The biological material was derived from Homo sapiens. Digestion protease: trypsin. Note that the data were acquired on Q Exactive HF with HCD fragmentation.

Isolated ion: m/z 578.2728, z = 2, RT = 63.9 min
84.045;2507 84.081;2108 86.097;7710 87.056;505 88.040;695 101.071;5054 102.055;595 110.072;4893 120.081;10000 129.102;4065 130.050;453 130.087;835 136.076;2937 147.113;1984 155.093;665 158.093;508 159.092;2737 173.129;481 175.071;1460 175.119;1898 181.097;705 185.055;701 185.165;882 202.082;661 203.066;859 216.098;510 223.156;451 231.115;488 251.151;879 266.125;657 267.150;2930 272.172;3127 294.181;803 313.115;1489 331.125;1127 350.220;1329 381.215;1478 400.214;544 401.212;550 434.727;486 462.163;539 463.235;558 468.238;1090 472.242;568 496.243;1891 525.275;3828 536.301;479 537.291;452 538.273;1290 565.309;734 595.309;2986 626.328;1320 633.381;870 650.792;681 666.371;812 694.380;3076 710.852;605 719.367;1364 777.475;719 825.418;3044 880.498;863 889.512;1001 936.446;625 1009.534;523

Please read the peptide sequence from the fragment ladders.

In neutral form, the 2+ precursor at m/z 578.2728 has a mass of 1154.531 Da.

y ions, from the C-terminus, starting at water plus a proton (19.018):
y1 147.113: +128.095 = K
y2 294.181: +147.068 = F
y3 381.215: +87.034 = S
y4 496.243: +115.028 = D
y5 595.309: +99.066 = V
y6 694.380: +99.071 = V
y7 825.418: +131.038 = M
MH+ minus the last y ion: 330.12 = residues not identified by this step

b series, read from the N-terminus, beginning at a proton (1.007):
b2 203.066: +202.059 = tentatively A + M, or D + S, order unknown
b3 331.125: +128.059 = Q
b4 462.163: +131.038 = M

Partial sequence: <202.059>QMVVDSFK.

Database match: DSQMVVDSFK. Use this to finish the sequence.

DS weighs 202.059, for the gap of 202.059.
Peptide mass: 1154.528 Da (calculated).

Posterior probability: 99%
Peak annotations: 84.045 immonium Q-NH3, 84.081 immonium K-NH3, 88.040 a1, 101.071 immonium Q, 120.081 immonium F, 129.102 y1-H2O, 130.087 y1-NH3, 147.113 y1, 175.071 a2, 185.055 b2-H2O, 203.066 b2, 294.181 y2, 313.115 b3-H2O, 331.125 b3, 381.215 y3, 462.163 b4, 468.238 y8-H2O++, 496.243 y4, 595.309 y5, 694.380 y6, 825.418 y7, 936.446 y8-NH3